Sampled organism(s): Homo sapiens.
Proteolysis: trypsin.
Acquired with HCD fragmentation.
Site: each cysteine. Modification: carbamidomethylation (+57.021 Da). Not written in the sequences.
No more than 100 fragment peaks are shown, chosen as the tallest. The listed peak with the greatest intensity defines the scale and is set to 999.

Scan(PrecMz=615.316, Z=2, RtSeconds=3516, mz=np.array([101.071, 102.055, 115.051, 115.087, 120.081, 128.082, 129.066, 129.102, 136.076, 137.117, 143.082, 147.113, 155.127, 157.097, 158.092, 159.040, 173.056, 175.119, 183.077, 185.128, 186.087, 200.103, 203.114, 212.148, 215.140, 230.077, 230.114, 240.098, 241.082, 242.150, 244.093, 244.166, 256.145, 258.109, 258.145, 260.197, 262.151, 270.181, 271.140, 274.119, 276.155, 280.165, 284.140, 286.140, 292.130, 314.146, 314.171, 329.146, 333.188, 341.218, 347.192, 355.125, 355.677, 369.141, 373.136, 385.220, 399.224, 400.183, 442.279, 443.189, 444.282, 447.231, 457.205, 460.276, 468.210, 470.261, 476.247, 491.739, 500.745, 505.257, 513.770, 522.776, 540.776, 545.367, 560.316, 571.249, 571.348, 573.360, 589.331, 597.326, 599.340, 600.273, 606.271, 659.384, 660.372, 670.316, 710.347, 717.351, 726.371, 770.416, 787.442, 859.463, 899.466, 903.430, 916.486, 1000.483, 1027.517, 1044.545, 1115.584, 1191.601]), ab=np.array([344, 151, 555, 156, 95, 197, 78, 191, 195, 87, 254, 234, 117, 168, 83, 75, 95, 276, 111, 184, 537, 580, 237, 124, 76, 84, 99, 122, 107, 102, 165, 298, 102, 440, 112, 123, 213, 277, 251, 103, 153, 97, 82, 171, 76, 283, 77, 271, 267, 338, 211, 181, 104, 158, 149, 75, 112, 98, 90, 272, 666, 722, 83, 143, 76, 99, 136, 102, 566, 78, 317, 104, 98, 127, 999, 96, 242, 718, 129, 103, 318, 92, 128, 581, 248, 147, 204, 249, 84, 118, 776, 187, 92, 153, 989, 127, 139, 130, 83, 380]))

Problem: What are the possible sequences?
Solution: {"[Carbamyl]-AAQEQVLNASR": 0.99}

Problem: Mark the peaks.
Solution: y5+ at 560.316 | y8+ at 916.486 | y7+ at 787.442 | y4+ at 447.231 | y6+ at 659.384 | b1+ at 115.051 | b2+ at 186.087 | immonium Q at 101.071 | internal QVL at 341.218 | y9-H2O++ at 513.770 | b3+ at 314.146 | y1+ at 175.119 | b4+ at 443.189 | internal AQE at 329.146 | y3+ at 333.188 | y2+ at 262.151 | immonium E at 102.055 | b6+ at 670.316 | y9-NH3+ at 1027.517 | y9+ at 1044.545 | y7-NH3+ at 770.416 | y9++ at 522.776 | internal EQVL at 470.261 | b5+ at 571.249 | y8-NH3+ at 899.466 | y10+ at 1115.584 | internal AQEQ at 457.205 | a2+ at 158.092 | y7-H2O++ at 385.220

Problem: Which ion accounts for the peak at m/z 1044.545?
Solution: Peak m/z 1044.545 -> y9+: the last 9 residues (QEQVLNASR), charge 1+.

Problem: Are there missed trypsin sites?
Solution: Zero.